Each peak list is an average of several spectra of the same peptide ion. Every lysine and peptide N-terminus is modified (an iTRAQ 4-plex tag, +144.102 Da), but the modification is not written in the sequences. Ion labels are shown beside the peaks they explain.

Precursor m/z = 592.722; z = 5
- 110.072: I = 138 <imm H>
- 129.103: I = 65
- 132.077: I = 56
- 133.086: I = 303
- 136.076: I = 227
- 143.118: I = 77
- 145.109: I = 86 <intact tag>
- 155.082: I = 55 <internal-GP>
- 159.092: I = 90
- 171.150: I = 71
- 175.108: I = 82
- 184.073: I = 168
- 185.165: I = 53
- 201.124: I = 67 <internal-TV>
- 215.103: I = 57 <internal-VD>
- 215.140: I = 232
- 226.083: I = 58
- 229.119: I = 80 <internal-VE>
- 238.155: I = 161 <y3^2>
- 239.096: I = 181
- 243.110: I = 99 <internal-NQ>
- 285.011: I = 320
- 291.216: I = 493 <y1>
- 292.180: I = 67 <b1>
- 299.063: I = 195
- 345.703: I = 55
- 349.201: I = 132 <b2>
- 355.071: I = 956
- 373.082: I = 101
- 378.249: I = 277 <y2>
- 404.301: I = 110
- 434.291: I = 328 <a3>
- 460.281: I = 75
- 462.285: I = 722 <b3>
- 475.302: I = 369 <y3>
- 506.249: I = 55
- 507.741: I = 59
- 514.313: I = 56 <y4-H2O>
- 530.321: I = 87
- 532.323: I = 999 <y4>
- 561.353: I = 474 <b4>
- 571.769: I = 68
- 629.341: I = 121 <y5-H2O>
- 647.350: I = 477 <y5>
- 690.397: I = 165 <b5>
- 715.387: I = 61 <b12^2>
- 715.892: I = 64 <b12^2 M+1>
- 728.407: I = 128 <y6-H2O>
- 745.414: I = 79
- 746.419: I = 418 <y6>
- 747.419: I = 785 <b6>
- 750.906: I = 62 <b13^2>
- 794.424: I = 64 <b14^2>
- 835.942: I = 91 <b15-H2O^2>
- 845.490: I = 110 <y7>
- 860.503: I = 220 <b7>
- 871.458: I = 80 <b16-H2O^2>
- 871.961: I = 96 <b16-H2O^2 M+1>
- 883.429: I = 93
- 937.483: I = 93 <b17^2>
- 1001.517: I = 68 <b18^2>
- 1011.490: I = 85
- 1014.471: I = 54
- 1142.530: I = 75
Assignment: FGIVEGLMTTVHASTANQLVVDGPSK
ID confidence: 0.99
Next best: none found
Modifications: only the fixed ones; Formula: C125[13C]6H215N33[15N]2O40S; Calculated monoisotopic mass: 2958.5728 Da; Share of listed intensity explained: 65%; Backbone bonds with an ion: 19 of 25

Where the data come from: The sample material stems from Plasmodium falciparum. Fragment ions were generated by HCD.